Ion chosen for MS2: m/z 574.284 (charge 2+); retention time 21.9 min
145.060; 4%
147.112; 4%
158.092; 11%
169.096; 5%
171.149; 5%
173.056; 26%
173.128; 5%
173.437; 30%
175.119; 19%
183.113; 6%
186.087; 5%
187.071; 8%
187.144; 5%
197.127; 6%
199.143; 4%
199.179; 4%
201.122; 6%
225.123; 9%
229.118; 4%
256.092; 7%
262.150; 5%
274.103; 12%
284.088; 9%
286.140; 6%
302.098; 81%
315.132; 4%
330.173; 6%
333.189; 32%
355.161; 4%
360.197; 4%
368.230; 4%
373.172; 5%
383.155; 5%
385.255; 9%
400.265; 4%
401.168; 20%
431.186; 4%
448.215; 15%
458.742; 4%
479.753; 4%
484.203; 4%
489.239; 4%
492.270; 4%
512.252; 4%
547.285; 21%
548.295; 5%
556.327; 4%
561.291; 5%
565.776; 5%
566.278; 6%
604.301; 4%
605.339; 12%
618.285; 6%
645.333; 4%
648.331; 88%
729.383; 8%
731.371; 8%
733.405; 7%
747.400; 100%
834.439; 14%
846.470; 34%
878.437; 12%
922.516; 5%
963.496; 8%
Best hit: DGEVVTVDASR [firm]
Mods: none | Elemental formula: C46H78N14O20 | Calculated mass: 1146.5517 Da | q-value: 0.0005 | Source protein: Pyruvate kinase (pyk, Q180P2) | Position in protein: 565-575 | Species: Clostridioides difficile | Observed mass: 1146.553 Da | Order not shown by the fragments: D1-G2
Ion assignments:
| m/z | ion |
|---|---|
| 175.119 | y1 |
| 262.150 | y2 |
| 333.189 | y3 |
| 448.215 | y4 |
| 547.285 | y5 |
| 648.331 | y6 |
| 747.400 | y7 |
| 846.470 | y8 |
| 173.056 | b2 |
| 302.098 | b3 |
| 401.168 | b4 |
| 158.092 | y1-NH3 |
| 431.186 | y4-NH3 |
| 729.383 | y7-H2O |
| 284.088 | b3-H2O |
| 383.155 | b4-H2O |
| 145.060 | a2 |
| 274.103 | a3 |
| 373.172 | a4 |
| 565.776 | precursor-NH3^2 |
| 171.149 | VV-CO internal |
| 173.128 | VT-CO internal |
| 183.113 | VT-H2O internal |
| 187.071 | GE internal |
| 199.143 | VV internal |
| 201.122 | VT internal |
| 229.118 | EV internal |
| 286.140 | GEV internal |
| 566.278 | precursor-NH3^2+i |
Apparently also in the isolation window: NAETQGYPIR, charge 2, m/z 574.79; its peaks: b2 186.087, b3 315.132, y3 385.255, y5 605.339, y6 733.405, y8 963.496

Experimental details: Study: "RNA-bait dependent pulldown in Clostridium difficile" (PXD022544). The sample was prepared from Clostridioides difficile 630. Proteins were digested with trypsin. Measured on Orbitrap Fusion (HCD).